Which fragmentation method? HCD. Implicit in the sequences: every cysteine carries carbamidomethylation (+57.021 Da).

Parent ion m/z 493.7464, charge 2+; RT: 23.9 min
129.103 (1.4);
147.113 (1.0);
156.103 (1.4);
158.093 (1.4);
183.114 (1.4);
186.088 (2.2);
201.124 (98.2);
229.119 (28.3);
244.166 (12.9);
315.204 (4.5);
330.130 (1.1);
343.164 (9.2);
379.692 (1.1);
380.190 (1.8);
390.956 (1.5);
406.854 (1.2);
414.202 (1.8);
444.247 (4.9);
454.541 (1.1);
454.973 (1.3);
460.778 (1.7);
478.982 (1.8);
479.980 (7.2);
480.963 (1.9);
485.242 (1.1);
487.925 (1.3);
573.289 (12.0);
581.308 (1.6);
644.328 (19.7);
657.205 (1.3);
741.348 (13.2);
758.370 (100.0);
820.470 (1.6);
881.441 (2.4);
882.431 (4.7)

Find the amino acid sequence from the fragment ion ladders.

Charge 2+ and m/z 493.7464 put the neutral mass of the precursor at 985.478 Da.

With water plus a proton (19.018) as the starting point, the y ladder from the C-terminus reads:
y1 147.113: +128.095 = K
y2 244.166: +97.053 = P
y3 315.204: +71.038 = A
y4 444.247: +129.043 = E
y5 573.289: +129.042 = E
y6 644.328: +71.039 = A
y7 758.370: +114.042 = N
From the last y ion to the intact peptide (MH+): 228.12 = tentatively D + L/I, or E + V, order unknown

b ions: N-terminus first, starting mass one proton (1.007):
b2 229.119: +228.112 = tentatively D + L/I, or E + V, or M + P, order unknown
b3 343.164: +114.045 = N
b4 414.202: +71.038 = A

These steps get as far as [gap 228.112]NAEEAPK, leaving the gaps open.

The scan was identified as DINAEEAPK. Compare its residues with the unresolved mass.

DI weighs 228.111, for the gap of 228.112.
Total: 985.472 Da calculated, 985.478 Da from the precursor.

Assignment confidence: 0.99
Marked peaks:
- 147.113: y1
- 244.166: y2
- 315.204: y3
- 444.247: y4
- 573.289: y5
- 644.328: y6
- 758.370: y7
- 379.692: y7^2
- 229.119: b2
- 343.164: b3
- 414.202: b4
- 129.103: y1-18
- 741.348: y7-17
- 201.124: a2
- 158.093: NA-28 internal
- 186.088: NA internal
- 330.130: AEE internal